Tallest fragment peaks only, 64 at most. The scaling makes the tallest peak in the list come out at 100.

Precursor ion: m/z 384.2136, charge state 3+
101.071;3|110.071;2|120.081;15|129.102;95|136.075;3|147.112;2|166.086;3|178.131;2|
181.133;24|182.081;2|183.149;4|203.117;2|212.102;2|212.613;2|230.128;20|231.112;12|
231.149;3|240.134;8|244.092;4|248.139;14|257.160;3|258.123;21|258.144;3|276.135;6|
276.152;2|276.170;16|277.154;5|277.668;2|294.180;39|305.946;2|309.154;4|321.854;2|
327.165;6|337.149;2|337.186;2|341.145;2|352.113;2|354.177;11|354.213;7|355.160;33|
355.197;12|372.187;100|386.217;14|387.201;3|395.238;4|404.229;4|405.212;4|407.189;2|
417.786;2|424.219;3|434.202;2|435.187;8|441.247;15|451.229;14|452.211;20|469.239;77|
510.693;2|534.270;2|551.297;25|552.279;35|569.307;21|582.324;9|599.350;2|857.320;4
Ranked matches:
- KENPLQFKF (prob. 99%)
Modifications: none
Molecular formula: C55H83N13O14
Monoisotopic mass: 1149.6182 Da
Mass error: +0.6 ppm
Explained intensity: 63%
Bond coverage: 7 of 8
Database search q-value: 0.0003
Measured neutral mass: 1149.619 Da
Residues the ladder does not order: K1-E2
Fragment matches: 166.09 y1, 294.18 y2, 441.25 y3, 569.31 y4, 258.14 b2, 372.19 b3, 469.24 b4, 582.32 b5, 276.17 y2-H2O, 277.15 y2-NH3, 424.22 y3-NH3, 212.61 y3-NH3^2, 551.30 y4-H2O, 552.28 y4-NH3, 240.13 b2-H2O, 354.18 b3-H2O, 355.16 b3-NH3, 451.23 b4-H2O, 452.21 b4-NH3, 212.10 NP internal, 244.09 EN internal, 248.14 QF-CO internal, 276.14 QF internal, 341.15 ENP internal, 404.23 QFK internal, 101.07 Q immonium, 120.08 F immonium

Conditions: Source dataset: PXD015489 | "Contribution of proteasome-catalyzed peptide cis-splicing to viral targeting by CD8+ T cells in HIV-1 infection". The biological material was derived from Homo sapiens. Conditions of this sample: strain: C8166; material: T cell line cells; treatment: uninfected; extract: HLA class I-bound peptides (W6/32 immunoprecipitation). No protease was used to prepare these peptides. Measured on Orbitrap Fusion Lumos.